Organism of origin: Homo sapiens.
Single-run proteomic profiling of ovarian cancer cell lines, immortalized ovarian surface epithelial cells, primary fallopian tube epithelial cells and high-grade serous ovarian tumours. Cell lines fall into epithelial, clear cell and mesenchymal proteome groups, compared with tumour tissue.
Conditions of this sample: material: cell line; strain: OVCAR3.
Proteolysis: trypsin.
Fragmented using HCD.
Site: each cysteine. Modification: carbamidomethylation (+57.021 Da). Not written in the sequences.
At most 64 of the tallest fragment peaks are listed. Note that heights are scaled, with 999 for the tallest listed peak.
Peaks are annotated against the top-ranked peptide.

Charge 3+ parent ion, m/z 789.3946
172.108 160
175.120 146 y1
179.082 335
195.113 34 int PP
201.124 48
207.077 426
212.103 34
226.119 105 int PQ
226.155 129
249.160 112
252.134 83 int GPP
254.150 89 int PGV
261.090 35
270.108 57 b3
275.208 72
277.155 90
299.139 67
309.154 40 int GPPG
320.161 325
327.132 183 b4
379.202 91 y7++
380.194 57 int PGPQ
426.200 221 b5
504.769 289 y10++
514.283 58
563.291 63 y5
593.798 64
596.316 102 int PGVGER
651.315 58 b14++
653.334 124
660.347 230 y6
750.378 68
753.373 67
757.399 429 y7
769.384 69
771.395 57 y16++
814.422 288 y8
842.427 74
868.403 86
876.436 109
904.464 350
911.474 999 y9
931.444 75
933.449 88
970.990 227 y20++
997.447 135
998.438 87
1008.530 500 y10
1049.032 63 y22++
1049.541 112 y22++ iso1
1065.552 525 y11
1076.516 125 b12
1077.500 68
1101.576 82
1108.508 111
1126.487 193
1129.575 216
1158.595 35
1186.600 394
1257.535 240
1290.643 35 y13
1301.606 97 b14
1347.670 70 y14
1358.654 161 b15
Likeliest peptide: GDPGVGERGPPGPQGPPGPPGPSFR
Est. probability: 0.99
Monoisotopic mass: 2365.1563 Da; Source protein: Collagen alpha-1(XVIII) chain (COL18A1, P39060); Protein positions: 853-877; Protein's organism: Homo sapiens